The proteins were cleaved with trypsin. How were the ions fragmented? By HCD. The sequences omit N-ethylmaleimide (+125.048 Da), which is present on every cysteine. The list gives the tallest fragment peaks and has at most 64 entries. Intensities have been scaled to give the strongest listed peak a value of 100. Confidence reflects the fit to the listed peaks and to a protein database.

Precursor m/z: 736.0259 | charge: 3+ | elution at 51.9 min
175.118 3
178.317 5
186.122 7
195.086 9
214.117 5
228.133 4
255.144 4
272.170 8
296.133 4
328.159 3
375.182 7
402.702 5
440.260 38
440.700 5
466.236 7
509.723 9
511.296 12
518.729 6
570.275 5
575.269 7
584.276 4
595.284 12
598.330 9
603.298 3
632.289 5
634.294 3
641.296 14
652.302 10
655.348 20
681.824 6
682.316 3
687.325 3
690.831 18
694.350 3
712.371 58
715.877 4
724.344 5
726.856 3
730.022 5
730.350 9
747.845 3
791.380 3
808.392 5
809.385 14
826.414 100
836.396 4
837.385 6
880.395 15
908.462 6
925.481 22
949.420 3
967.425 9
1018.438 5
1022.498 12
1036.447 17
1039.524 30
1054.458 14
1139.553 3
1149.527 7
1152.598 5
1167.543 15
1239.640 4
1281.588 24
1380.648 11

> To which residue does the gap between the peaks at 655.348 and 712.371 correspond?
The gap comes to 57.023. The residue that fits is glycine (G), residue mass 57.021.

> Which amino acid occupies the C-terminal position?
R, arginine.

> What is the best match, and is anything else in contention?
GHTGLEGPMSSLNVNGGSAPAPR, near certain

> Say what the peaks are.
175.118 → y1
272.170 → y2
440.260 → y4
511.296 → y5
598.330 → y6
655.348 → y7
712.371 → y8
826.414 → y9
925.481 → y10
1039.524 → y11
1152.598 → y12
1239.640 → y13
195.086 → b2
296.133 → b3
466.236 → b5
595.284 → b6
652.302 → b7
375.182 → b8²⁺
880.395 → b9
440.700 → b9²⁺
967.425 → b10
1054.458 → b11
1167.543 → b12
584.276 → b12²⁺
1281.588 → b13
641.296 → b13²⁺
1380.648 → b14
690.831 → b14²⁺
747.845 → b15²⁺
255.144 → y2-NH3
808.392 → y9-H2O
809.385 → y9-NH3
908.462 → y10-NH3
1022.498 → y11-NH3
634.294 → b7-H2O
949.420 → b10-H2O
1036.447 → b11-H2O
518.729 → b11-H2O²⁺
1149.527 → b12-H2O
575.269 → b12-H2O²⁺
632.289 → b13-H2O²⁺
681.824 → b14-H2O²⁺
682.316 → b14-NH3²⁺
1139.553 → a12
730.022 → p-H2O³⁺
730.350 → p-NH3³⁺
186.122 → int(NV-CO)
214.117 → int(NV)
228.133 → int(LN)
328.159 → int(NVN)

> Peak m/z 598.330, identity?
The annotation at m/z 598.330 is y6, which stands for the last 6 residues (SAPAPR), charge 1+.

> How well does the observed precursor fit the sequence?
The calculated m/z equals 736.0272; accordingly, the error equals -1.7 ppm.

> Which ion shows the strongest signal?
Identity of m/z 826.414: y9 - the last 9 residues (NGGSAPAPR), charge 1+.

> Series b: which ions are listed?
b2, b3, b5, b6, b7, b8, b9, b10, b11, b12, b13, b14 and b15.